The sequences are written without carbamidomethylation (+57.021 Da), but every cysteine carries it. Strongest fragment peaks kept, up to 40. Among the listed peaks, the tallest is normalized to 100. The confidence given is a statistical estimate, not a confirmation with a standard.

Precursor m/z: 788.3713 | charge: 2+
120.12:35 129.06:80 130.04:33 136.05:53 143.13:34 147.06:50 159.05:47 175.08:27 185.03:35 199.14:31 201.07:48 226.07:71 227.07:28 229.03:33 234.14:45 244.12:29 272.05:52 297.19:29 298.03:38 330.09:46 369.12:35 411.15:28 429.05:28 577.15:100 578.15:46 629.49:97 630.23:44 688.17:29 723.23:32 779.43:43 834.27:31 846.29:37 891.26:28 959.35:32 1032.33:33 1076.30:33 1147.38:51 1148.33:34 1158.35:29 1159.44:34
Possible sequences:
* MPTVAELEQPMDSK | 99%
Mods: none | Elemental formula: C66H110N16O24S2 | Calculated mass: 1574.7320 Da | Precursor error: -2.5 ppm | Observed mass: 1574.728 Da
Fragment assignments: y1-18 at 129.06 | y1 at 147.06 | a2 at 201.07 | b2 at 229.03 | y2 at 234.14 | b3 at 330.09 | b4-18 at 411.15 | b4 at 429.05 | y5 at 577.15 | y5 isotope at 578.15 | b6 at 629.49 | y6-17 at 688.17 | prec-18^2+ at 779.43 | y7 at 834.27 | y9 at 1076.30 | y10 at 1147.38 | y10 isotope at 1148.33

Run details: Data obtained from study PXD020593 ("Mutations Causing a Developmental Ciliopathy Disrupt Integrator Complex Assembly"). Species in the dataset: Drosophila melanogaster and Homo sapiens. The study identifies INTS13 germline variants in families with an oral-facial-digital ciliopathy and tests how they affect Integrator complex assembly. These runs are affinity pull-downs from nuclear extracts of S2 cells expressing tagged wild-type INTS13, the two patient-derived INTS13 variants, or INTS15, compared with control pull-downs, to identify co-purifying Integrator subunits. Conditions of this sample: strain: S2. Protease: trypsin. Spectra from Orbitrap Fusion. Fragment masses are of low resolution, good to about 0.5 m/z.